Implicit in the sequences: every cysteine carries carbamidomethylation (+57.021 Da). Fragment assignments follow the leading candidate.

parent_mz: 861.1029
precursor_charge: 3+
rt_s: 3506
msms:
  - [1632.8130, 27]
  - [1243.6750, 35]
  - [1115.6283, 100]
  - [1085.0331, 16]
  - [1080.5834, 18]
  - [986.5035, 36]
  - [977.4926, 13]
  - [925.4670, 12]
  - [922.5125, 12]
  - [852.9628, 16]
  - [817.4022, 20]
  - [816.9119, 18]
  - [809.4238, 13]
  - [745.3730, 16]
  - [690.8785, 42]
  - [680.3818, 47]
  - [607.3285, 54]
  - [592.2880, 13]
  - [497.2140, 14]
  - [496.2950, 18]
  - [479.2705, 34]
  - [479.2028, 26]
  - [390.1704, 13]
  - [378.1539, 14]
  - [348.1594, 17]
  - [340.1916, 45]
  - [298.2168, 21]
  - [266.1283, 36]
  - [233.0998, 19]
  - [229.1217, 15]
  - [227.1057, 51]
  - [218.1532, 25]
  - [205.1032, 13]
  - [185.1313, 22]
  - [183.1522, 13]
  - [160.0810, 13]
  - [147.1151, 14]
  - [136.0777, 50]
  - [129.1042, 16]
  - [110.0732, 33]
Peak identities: [(147.1151, "y1 +K"), (218.1532, "y2 +A"), (680.3818, "y6"), (809.4238, "y7 +E"), (922.5125, "y8 +L"), (1080.5834, "y10 +SA"), (1632.8130, "y14"), (816.9119, "y14++"), (986.5035, "y17++ +PEL"), (233.0998, "b2 +MT"), (497.2140, "b4 +YT"), (129.1042, "y1-H2O"), (977.4926, "y17-H2O++"), (378.1539, "b3-H2O"), (479.2028, "b4-H2O"), (592.2880, "b5-H2O"), (205.1032, "a2"), (185.1313, "internal AL"), (227.1057, "internal PE"), (229.1217, "internal ID"), (340.1916, "internal LPE"), (390.1704, "internal PYE"), (110.0732, "Imm-H"), (136.0777, "Imm-Y")]
Candidate peptides:
#1 MTYTLPELPYEYSALEPHIDAK, probability 90%
Formula: C119H177N25O37S
Monoisotopic mass: 2580.2458 Da
Matched intensity: 55%
Bond coverage: 10 of 21
Precursor neutral mass: 2580.287 Da
Order taken from the database: M1-T2, Y3-T4, P6-L8, P9-Y12, S13-A14, P17-D20

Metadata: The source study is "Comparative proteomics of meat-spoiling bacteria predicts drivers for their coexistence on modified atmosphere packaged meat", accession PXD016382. Experimental condition: material: bacterial cells; medium: meat simulation medium; time: exponential growth phase. Proteolytic enzyme: trypsin. Spectra were recorded on Q Exactive HF-X using HCD fragmentation.